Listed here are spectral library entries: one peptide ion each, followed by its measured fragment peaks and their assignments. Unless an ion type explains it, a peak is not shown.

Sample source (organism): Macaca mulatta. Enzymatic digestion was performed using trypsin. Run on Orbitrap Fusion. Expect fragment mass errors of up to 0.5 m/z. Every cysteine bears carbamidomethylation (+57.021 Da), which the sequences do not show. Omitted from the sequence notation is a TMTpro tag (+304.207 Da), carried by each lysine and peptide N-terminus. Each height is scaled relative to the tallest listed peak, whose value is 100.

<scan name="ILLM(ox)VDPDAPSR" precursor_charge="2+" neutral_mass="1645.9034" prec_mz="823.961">
<productMz>418.31 430.24 431.26 531.32 642.31 644.42 757.39 791.46 814.95 890.55 1003.42 1005.59 1006.52 1116.56 1217.67 1218.63 1229.54 1230.58 1288.63</productMz>
<relInt>4 33 3 5 100 6 3 9 7 4 3 83 15 3 33 7 5 3 3</relInt>
<ion>"b1" "y4" "y4 iso1" "b2" "y6" "b3" "y7" "b4" "parent-H2O(2+)" "b5" "y9" "b6" "b6 iso1" "y10" "b8" "b8 iso1" "y11" "y11 iso1" "b9"</ion>
</scan>
Conf.: 99%

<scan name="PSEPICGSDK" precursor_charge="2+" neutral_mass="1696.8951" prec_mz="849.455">
<productMz>451.34 452.23 489.31 566.27 590.24 600.30 618.31 619.40 697.26 710.30 715.28 828.39 840.70 870.48 983.63 988.54 1045.64 1080.48 1132.55 1209.56 1247.55 1248.49</productMz>
<relInt>46 6 12 6 9 14 94 18 7 29 6 21 12 19 7 14 11 100 7 12 71 22</relInt>
<ion>"y1" "y1 iso1" "b2" "y2" "a3" "b3-H2O" "b3" "b3 iso1" "b4-H2O" "y4" "b4" "b5" "parent-H2O(2+)" "y5" "y6" "b6" "b7" "y7" "b8" "y8" "b9" "b9 iso1"</ion>
</scan>
Conf.: 99%